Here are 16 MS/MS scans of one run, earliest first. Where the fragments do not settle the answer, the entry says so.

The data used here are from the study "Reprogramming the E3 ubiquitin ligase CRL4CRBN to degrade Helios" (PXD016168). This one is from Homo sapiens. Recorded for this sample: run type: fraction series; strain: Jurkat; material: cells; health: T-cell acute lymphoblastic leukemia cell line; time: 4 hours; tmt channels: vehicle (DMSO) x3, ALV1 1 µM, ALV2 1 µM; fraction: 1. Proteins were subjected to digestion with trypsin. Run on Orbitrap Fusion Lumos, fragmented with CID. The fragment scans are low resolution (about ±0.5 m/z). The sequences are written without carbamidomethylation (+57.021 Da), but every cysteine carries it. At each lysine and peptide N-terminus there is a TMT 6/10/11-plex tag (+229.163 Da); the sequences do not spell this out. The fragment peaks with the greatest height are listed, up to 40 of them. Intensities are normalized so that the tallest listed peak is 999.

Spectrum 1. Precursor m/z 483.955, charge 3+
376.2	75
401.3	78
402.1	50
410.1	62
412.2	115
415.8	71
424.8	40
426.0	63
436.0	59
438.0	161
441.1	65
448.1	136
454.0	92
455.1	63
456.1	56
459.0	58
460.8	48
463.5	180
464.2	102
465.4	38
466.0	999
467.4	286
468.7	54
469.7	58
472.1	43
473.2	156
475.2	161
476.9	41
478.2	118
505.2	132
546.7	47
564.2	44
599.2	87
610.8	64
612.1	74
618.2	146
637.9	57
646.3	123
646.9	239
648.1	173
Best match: unidentified

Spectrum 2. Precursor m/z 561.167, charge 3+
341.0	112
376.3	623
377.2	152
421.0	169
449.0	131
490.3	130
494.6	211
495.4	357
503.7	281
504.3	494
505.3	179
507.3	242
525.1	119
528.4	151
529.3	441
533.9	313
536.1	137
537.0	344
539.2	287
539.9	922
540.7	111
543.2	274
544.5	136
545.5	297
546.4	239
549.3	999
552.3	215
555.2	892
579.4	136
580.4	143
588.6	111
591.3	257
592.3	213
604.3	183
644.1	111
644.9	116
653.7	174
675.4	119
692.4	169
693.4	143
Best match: none found

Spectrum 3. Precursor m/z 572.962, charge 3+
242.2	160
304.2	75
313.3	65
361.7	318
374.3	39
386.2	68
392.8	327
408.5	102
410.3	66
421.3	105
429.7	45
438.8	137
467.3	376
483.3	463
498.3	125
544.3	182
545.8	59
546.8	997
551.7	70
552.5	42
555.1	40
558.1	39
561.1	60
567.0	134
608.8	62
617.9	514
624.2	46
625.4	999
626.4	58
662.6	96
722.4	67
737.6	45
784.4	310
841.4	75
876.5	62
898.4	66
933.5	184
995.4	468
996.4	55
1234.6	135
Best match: SGPPGPPGGPGM[+15.9949]PPGGR
Posterior probability: 0.99
Matched peaks: 386.2 is y4, 483.3 is y5, 242.2 is y5 2+, 784.4 is y8, 392.8 is y8 2+, 841.4 is y9, 421.3 is y9 2+, 898.4 is y10, 995.4 is y11, 498.3 is y11 2+, 546.8 is y12 2+, 374.3 is b2, 625.4 is b5, 313.3 is b5 2+, 722.4 is b6, 361.7 is b6 2+, 410.3 is b7 2+, 876.5 is b8, 438.8 is b8 2+, 933.5 is b9, 467.3 is b9 2+, 544.3 is b11 2+, 1234.6 is b12, 617.9 is b12 2+, 429.7 is b8-H2O 2+, 608.8 is b12-H2O 2+, 567.0 is p-H2O 3+, 626.4 is b5 iso1, 996.4 is y11 iso1

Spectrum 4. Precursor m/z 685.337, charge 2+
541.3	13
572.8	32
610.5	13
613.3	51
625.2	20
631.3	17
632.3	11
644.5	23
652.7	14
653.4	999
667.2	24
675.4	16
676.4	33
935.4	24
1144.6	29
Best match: TSQEMEM[+15.9949]LR
Posterior probability: 0.65
Also possible: TSQEM[+15.9949]EMLR [0.25]
Same sequence; the site is what is uncertain.
Matched peaks, assuming the first: 675.4 is b4, 676.4 is p-H2O 2+

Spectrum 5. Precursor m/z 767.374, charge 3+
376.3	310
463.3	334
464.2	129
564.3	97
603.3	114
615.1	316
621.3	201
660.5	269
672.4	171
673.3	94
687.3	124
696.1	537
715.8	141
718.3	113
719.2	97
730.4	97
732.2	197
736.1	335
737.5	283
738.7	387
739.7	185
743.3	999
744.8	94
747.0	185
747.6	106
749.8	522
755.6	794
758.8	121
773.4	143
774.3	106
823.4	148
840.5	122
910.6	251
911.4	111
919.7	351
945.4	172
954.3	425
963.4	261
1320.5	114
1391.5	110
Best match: no reliable match

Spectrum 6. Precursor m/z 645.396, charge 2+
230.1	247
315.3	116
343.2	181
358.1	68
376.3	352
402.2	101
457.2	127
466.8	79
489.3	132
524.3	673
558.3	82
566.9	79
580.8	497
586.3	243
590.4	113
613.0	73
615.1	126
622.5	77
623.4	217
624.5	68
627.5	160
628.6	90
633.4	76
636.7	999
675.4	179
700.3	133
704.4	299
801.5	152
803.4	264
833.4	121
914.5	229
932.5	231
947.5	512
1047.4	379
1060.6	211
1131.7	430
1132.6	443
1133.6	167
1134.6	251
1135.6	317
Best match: LNENTLK
Posterior probability: 0.95
Matched peaks: 376.3 is y1, 489.3 is y2, 590.4 is y3, 704.4 is y4, 833.4 is y5, 947.5 is y6, 343.2 is b1, 457.2 is b2, 586.3 is b3, 700.3 is b4, 801.5 is b5, 914.5 is b6, 358.1 is y1-H2O, 315.3 is a1, 558.3 is a3, 636.7 is p-H2O 2+

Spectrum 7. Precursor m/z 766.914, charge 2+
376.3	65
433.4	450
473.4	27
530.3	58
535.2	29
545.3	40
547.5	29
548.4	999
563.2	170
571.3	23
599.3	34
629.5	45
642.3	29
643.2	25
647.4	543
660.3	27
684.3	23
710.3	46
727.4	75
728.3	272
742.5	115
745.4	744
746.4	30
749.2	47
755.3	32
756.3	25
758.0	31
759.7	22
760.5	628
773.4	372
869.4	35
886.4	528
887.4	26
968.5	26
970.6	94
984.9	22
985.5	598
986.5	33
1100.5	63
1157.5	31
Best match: MERAGVPGFSPR
Posterior probability: 0.85
Matched peaks: 563.2 is y5, 660.3 is y6, 970.6 is b7, 545.3 is y5-H2O, 642.3 is y6-H2O, 742.5 is y7-NH3, 869.4 is y9-H2O, 629.5 is b3-NH3, 1157.5 is b9-NH3, 758.0 is p-H2O 2+

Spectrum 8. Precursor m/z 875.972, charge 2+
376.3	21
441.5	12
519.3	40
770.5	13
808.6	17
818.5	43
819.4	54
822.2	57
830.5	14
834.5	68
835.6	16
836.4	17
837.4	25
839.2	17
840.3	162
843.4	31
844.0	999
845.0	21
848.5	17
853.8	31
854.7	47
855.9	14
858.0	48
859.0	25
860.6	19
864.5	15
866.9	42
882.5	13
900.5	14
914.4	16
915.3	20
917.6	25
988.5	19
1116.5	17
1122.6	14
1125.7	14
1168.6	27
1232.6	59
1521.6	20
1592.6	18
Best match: STTPM[+15.9949]APGVFLTQR
Posterior probability: 0.60
Matched peaks: 917.6 is y8, 1232.6 is y11, 519.3 is b3, 834.5 is b6, 866.9 is p-H2O 2+, 835.6 is b6 iso1

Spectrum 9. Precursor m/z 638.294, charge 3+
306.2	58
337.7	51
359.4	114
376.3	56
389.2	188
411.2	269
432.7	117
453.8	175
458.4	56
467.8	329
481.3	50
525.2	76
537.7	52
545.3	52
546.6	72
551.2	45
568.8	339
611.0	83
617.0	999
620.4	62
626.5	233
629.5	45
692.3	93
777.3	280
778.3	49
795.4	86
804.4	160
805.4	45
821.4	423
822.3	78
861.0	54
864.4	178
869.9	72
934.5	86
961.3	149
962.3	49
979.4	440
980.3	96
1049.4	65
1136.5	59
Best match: DISM[+15.9949]EIDSPENMMR
Posterior probability: 0.99
Matched peaks: 306.2 is y2, 551.2 is y4, 777.3 is y6, 389.2 is y6 2+, 864.4 is y7, 432.7 is y7 2+, 979.4 is y8, 546.6 is y9 2+, 611.0 is y10 2+, 458.4 is b2, 545.3 is b3, 692.3 is b4, 821.4 is b5, 411.2 is b5 2+, 934.5 is b6, 467.8 is b6 2+, 1049.4 is b7, 525.2 is b7 2+, 1136.5 is b8, 568.8 is b8 2+, 617.0 is b9 2+, 804.4 is b12 2+, 869.9 is b13 2+, 961.3 is y8-H2O, 481.3 is y8-H2O 2+, 537.7 is y9-H2O 2+, 795.4 is b12-H2O 2+, 861.0 is b13-H2O 2+, 778.3 is y6 iso1, 822.3 is b5 iso1, 980.3 is y8 iso1

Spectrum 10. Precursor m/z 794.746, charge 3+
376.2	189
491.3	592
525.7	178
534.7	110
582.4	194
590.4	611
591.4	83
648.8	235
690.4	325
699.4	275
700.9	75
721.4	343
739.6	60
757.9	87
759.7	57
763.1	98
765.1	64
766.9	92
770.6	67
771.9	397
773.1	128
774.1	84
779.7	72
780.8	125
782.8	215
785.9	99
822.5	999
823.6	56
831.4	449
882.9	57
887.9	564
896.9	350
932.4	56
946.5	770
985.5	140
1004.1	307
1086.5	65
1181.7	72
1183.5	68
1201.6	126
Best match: HVCLNQSIDTYTMVDK
Posterior probability: 0.99
Matched peaks: 376.2 is y1, 491.3 is y2, 590.4 is y3, 721.4 is y4, 822.5 is y5, 985.5 is y6, 1086.5 is y7, 1201.6 is y8, 739.6 is b4, 534.7 is b7 2+, 1181.7 is b8, 699.4 is b10 2+, 780.8 is b11 2+, 831.4 is b12 2+, 896.9 is b13 2+, 946.5 is b14 2+, 1004.1 is b15 2+, 1183.5 is y8-H2O, 582.4 is b8-H2O 2+, 690.4 is b10-H2O 2+, 771.9 is b11-H2O 2+, 887.9 is b13-H2O 2+, 648.8 is b9 2+ or y9-H2O 2+, 823.6 is y5 iso1

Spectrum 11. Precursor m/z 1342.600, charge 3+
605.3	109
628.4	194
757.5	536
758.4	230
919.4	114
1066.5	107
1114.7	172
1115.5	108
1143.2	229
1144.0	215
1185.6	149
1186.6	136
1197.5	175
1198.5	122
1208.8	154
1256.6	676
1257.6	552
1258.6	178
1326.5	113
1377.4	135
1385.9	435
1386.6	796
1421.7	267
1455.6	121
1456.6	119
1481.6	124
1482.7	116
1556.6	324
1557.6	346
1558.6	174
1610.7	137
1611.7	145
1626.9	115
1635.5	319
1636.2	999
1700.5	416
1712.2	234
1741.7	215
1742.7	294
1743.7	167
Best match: EGVIEPDTDAPQEMGDENAEITEEMM[+15.9949]DQANDK
Posterior probability: 0.80
Also possible: EGVIEPDTDAPQEMGDENAEITEEM[+15.9949]MDQANDK [0.05]
Same sequence; the site is what is uncertain.
Matched peaks, assuming the first: 605.3 is y3, 919.4 is y6, 1066.5 is y7, 1197.5 is y8, 1326.5 is y9, 1455.6 is y10, 1556.6 is y11, 1143.2 is y18 2+, 1208.8 is y19 2+, 1385.9 is y22 2+, 1635.5 is y27 2+, 628.4 is b4, 757.5 is b5, 1185.6 is b9, 1256.6 is b10, 1481.6 is b12, 1610.7 is b13, 1741.7 is b14, 1114.7 is b19 2+ or y17 2+, 758.4 is b5 iso1, 1186.6 is b9 iso1, 1198.5 is y8 iso1, 1257.6 is b10 iso1, 1456.6 is y10 iso1, 1482.7 is b12 iso1, 1557.6 is y11 iso1

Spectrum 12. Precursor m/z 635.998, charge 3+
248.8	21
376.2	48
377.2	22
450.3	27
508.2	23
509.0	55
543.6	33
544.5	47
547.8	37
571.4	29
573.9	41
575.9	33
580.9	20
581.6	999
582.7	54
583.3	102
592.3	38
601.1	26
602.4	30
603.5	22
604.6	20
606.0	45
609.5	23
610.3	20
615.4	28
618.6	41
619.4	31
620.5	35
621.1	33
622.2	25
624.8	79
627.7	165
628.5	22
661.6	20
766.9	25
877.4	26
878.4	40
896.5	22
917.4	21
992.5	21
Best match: no confident match

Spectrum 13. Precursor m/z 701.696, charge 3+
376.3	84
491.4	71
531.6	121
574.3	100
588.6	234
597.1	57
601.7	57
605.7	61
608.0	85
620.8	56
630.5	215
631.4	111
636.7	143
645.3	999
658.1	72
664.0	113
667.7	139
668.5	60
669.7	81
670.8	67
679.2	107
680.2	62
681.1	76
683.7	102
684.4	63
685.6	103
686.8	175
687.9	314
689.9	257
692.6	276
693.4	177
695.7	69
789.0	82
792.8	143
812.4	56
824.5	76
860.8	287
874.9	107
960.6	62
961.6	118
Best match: no reliable match

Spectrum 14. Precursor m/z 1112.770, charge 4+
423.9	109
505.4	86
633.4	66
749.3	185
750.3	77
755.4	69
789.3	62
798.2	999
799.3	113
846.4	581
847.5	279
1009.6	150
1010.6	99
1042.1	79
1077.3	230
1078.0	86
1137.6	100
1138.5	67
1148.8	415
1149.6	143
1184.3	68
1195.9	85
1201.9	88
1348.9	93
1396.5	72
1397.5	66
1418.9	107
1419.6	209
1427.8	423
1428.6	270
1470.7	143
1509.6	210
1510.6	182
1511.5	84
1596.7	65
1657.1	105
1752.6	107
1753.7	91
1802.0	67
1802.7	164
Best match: SSDMDQQEDMISGVENSNVSENDIPFNVQYPGQTSK
Posterior probability: 0.90
Matched peaks: 749.3 is y5, 846.4 is y6, 423.9 is y6 2+, 1009.6 is y7, 505.4 is y7 2+, 1137.6 is y8, 798.2 is y12 2+, 1077.3 is y17 2+, 1348.9 is y22 2+, 633.4 is b9 2+, 1396.5 is b10, 1509.6 is b11, 755.4 is b11 2+, 1596.7 is b12, 1752.6 is b14, 1042.1 is b17 2+, 1148.8 is b19 2+, 1427.8 is b24 2+, 1802.0 is b30 2+, 750.3 is y5 iso1, 847.5 is y6 iso1, 1010.6 is y7 iso1, 1138.5 is y8 iso1, 1397.5 is b10 iso1, 1510.6 is b11 iso1, 1753.7 is b14 iso1

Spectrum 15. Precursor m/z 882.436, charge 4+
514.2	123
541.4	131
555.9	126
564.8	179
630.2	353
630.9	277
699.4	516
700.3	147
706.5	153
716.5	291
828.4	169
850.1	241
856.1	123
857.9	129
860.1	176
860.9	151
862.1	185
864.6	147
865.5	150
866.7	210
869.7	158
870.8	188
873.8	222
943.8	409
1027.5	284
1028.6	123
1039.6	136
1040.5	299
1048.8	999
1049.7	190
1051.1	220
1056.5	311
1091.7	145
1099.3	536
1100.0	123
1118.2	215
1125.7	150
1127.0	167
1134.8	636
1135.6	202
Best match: TPIGTPAM[+15.9949]NMATPTPGHIMSM[+15.9949]TPEQLQAWR
Posterior probability: 0.35
Also possible: TPIGTPAMNM[+15.9949]ATPTPGHIMSM[+15.9949]TPEQLQAWR [0.30]; TPIGTPAMNM[+15.9949]ATPTPGHIM[+15.9949]SMTPEQLQAWR [0.10]; TPIGTPAM[+15.9949]NMATPTPGHIM[+15.9949]SMTPEQLQAWR [0.10]
Same sequence; the site is what is uncertain.
Matched peaks, assuming the first: 1027.5 is y8, 1048.8 is y18 2+, 1099.3 is y19 2+, 1134.8 is y20 2+, 943.8 is y25 3+, 541.4 is b3, 699.4 is b5, 1127.0 is b20 2+, 564.8 is y9 2+ or b9 2+, 700.3 is b5 iso1, 1028.6 is y8 iso1

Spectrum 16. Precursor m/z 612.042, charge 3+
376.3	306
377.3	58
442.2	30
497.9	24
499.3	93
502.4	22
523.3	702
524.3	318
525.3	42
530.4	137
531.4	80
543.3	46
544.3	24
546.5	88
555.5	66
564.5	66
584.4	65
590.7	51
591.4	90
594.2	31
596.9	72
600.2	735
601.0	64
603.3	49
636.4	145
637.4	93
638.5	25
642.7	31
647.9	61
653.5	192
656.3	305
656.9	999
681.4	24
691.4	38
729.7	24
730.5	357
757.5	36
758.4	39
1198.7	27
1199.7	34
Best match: IVTITGPTDAIFK
Posterior probability: 0.95
Matched peaks: 376.3 is y1, 523.3 is y2, 636.4 is y3, 442.2 is b2, 543.3 is b3, 757.5 is b5, 564.5 is b9 2+, 1198.7 is b10, 600.2 is b10 2+, 530.4 is y8-H2O 2+, 497.9 is b8-H2O 2+, 555.5 is b9-H2O 2+, 656.3 is b11 2+ or b4, 377.3 is y1 iso1, 524.3 is y2 iso1